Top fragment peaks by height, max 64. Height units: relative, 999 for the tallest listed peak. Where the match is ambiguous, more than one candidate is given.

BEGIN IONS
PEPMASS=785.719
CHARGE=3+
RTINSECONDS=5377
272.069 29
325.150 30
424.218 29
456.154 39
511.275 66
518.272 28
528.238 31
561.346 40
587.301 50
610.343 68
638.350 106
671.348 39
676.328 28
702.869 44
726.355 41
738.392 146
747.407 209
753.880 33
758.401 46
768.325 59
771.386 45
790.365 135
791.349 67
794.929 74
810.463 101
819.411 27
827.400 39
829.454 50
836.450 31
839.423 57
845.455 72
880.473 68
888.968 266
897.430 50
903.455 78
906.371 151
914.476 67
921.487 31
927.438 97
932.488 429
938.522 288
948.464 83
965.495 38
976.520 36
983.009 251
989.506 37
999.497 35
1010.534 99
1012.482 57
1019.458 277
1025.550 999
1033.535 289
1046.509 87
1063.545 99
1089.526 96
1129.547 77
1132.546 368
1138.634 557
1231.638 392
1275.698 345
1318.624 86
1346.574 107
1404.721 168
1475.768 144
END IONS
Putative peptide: EC(+57.02)TTSSTLAEHLSGASLVQHAR (99%)
Mods: carbamidomethylation on C2
Elemental formula: C96H159N31O36S
Calculated mass: 2354.1285 Da
Matched intensity: 57%
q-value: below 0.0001
From protein: SAG-related sequence SRS20A (TGRH88_026130, A0A7J6K9T5)
Protein positions: 213-234
Order not fixed by the main ion series: E1-C2, G14-A15, S16-L17, Q19-R22
Interpreted peaks: [(511.275, "y4+"), (610.343, "y5+"), (810.463, "y7+"), (938.522, "y9+"), (1025.550, "y10+"), (1138.634, "y11+"), (1275.698, "y12+"), (638.350, "y12++"), (1404.721, "y13+"), (702.869, "y13++"), (1475.768, "y14+"), (738.392, "y14++"), (794.929, "y15++"), (845.455, "y16++"), (888.968, "y17++"), (932.488, "y18++"), (983.009, "y19++"), (1033.535, "y20++"), (921.487, "y9-NH3+"), (836.450, "y16-H2O++"), (880.473, "y17-NH3++"), (272.069, "b2-H2O+"), (1046.509, "b20-H2O++")]

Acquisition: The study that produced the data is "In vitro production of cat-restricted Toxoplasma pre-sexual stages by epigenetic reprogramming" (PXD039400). Organisms in this study: Homo sapiens and Toxoplasma gondii RH. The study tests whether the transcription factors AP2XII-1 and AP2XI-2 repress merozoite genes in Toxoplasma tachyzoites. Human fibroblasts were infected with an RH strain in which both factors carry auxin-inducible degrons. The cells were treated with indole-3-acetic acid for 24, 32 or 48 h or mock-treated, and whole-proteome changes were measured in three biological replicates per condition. Conditions of this sample: strain: RH AP2XII-1 mAID / AP2XI-2 mAID; material: infected human foreskin fibroblast cells; genotype: AP2XII-1 and AP2XI-2 conditional double knockdown (auxin-inducible degron); treatment: indole-3-acetic acid (AP2 depletion); time: 48 h; medium: DMEM with 10% fetal bovine serum. The proteins underwent trypsin digestion. Measured on Q Exactive HF.